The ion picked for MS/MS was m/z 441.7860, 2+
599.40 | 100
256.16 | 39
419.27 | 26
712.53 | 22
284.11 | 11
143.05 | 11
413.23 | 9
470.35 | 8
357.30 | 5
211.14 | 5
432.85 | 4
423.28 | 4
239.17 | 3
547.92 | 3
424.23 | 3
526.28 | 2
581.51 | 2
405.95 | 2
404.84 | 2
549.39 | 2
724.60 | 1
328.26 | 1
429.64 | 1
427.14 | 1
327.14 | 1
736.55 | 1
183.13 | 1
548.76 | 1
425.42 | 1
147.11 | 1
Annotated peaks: {"y1": 147.11, "y3": 357.30, "y4": 470.35, "y5": 599.40, "y6": 712.53, "b2": 284.11, "b3": 413.23, "b4": 526.28, "y5-H2O": 581.51, "a1": 143.05, "a2": 256.16, "precursor-H2O 2+": 432.85}
Call: [Carbamidomethyl]-IIELPIK
Reliability: more likely than not, 80%
Runners-up: another sequence or form [less likely, 20%]
Observed mass: 881.557 Da

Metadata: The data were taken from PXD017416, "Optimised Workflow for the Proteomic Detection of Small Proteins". The sample derives from Bacillus subtilis subsp. subtilis str. 168. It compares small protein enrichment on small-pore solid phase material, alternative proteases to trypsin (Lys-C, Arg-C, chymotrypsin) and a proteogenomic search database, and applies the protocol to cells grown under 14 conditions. Sample details: strain: 168 trp+; material: cells; extract: trypsin digest; method: LTQ Orbitrap Elite, CID. The protease here was trypsin. Fragmented by CID. MS2 resolution: low (0.5 m/z tolerance).